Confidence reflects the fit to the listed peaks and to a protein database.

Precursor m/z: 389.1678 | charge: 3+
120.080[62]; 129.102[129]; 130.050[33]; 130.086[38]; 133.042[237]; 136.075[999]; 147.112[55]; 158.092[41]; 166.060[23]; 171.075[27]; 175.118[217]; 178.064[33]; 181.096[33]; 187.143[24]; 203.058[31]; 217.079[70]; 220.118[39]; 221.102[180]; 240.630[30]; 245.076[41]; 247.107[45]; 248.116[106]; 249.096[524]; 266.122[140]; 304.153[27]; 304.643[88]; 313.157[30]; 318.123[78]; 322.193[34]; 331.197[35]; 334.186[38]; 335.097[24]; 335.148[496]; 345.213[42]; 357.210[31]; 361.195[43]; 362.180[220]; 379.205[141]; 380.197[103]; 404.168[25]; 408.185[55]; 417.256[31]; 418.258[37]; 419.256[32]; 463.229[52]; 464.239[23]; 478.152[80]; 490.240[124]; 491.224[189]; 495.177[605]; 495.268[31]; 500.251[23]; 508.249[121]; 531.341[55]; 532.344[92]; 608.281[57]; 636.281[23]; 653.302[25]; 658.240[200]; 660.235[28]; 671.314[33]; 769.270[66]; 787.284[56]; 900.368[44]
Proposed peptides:
- QHLEYC(+57.02)C(+57.02)R | 99%
Modified residues: carbamidomethylation on C6 and carbamidomethylation on C7 | Molecular formula: C47H72N16O15S2 | Intensity explained: 72% | Bond coverage: 6 of 7 | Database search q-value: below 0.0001 | Taxon: Caenorhabditis elegans | Residues whose order the peaks leave open: Q1-H2
Labelled peaks:
* 175.118 = y1
* 335.148 = y2
* 495.177 = y3
* 658.240 = y4
* 787.284 = y5
* 900.368 = y6
* 266.122 = b2
* 379.205 = b3
* 508.249 = b4
* 671.314 = b5
* 158.092 = y1-NH3
* 318.123 = y2-NH3
* 478.152 = y3-NH3
* 769.270 = y5-H2O
* 248.116 = b2-H2O
* 249.096 = b2-NH3
* 361.195 = b3-H2O
* 362.180 = b3-NH3
* 490.240 = b4-H2O
* 491.224 = b4-NH3
* 653.302 = b5-H2O
* 133.042 = Imm-C(cam)
* 136.075 = Imm-Y

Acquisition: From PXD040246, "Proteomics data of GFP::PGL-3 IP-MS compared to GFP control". The sample was taken from Caenorhabditis elegans. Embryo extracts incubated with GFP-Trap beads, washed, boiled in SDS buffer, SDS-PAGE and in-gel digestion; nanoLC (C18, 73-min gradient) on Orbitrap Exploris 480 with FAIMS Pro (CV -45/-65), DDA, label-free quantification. Sample details: material: embryos; treatment: heat stress (26 °C); extract: GFP-Trap immunoprecipitation. Cleavage enzyme: trypsin. Peptides were fragmented with HCD and the spectra were recorded on Orbitrap Exploris 480.